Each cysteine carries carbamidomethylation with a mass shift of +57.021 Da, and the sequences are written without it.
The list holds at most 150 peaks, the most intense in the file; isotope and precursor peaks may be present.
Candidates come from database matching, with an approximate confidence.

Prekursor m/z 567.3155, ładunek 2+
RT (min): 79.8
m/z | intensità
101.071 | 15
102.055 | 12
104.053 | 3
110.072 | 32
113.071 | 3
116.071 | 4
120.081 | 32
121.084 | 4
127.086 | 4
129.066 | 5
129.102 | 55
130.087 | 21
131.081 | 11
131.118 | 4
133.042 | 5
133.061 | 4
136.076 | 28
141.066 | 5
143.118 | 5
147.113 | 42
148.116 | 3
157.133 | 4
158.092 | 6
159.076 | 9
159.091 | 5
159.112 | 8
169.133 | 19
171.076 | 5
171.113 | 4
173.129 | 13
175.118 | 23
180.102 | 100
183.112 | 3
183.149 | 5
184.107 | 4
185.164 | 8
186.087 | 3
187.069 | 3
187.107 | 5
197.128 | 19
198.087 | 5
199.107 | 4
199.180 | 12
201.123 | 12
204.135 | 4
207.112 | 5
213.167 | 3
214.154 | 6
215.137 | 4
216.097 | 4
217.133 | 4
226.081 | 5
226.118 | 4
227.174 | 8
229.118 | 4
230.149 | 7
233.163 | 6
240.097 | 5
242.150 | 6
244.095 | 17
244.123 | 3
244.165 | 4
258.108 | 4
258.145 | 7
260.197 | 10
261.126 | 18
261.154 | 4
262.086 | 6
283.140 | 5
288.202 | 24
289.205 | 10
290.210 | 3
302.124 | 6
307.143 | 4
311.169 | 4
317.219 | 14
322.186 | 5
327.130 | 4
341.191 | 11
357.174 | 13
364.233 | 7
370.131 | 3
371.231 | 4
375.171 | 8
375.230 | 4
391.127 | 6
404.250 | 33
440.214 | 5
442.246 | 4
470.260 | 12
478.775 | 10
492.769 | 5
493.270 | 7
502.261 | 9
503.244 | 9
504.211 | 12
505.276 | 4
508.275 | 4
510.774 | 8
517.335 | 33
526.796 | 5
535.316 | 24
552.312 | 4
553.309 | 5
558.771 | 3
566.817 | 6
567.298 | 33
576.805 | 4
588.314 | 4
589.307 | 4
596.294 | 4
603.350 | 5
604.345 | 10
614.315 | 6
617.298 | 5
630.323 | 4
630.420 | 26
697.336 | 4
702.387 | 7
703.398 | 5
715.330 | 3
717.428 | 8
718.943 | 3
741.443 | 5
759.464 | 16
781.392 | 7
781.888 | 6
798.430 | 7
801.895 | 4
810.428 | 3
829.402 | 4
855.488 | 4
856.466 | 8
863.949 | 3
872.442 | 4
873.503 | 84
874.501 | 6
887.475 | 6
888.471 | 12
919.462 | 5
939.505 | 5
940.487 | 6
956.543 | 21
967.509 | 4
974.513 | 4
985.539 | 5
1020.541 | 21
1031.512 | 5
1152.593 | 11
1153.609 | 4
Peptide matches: {"IM[+15.9949]NEILSGIK": 0.99}
Calculated monoisotopic mass: 1132.6162 Da | Precursor error: +0.2 ppm | Share of listed intensity explained: 39% | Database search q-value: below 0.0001 | Neutral mass: 1132.616 Da | Order taken from the database: none
What each peak is:
m/z 147.11: y(1)
m/z 260.20: y(2)
m/z 317.22: y(3)
m/z 404.25: y(4)
m/z 517.34: y(5)
m/z 630.42: y(6)
m/z 759.46: y(7)
m/z 873.50: y(8)
m/z 1020.54: y(9)
m/z 510.77: y(9)++
m/z 261.13: b(2)
m/z 375.17: b(3)
m/z 504.21: b(4)
m/z 617.30: b(5)
m/z 129.10: y(1)-H2O
m/z 130.09: y(1)-NH3
m/z 741.44: y(7)-H2O
m/z 371.23: y(7)-H2O++
m/z 855.49: y(8)-H2O
m/z 956.54: y(9)-CH4SO
m/z 478.78: y(9)-CH4SO++
m/z 502.26: y(9)-NH3++
m/z 197.13: b(2)-CH4SO
m/z 311.17: b(3)-CH4SO
m/z 440.21: b(4)-CH4SO
m/z 535.32: prec-CH4SO++
m/z 258.15: int(LSG)
m/z 357.17: int(NEI)
m/z 391.13: int(M[+15.9949]NE)
m/z 470.26: int(NEIL)
m/z 102.06: E immonium
m/z 104.05: M immonium
m/z 148.12: y(1) isotope
m/z 874.50: y(8) isotope

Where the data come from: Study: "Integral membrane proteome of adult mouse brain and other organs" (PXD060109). Sample from Mus musculus. Proteins were proteolysed with trypsin.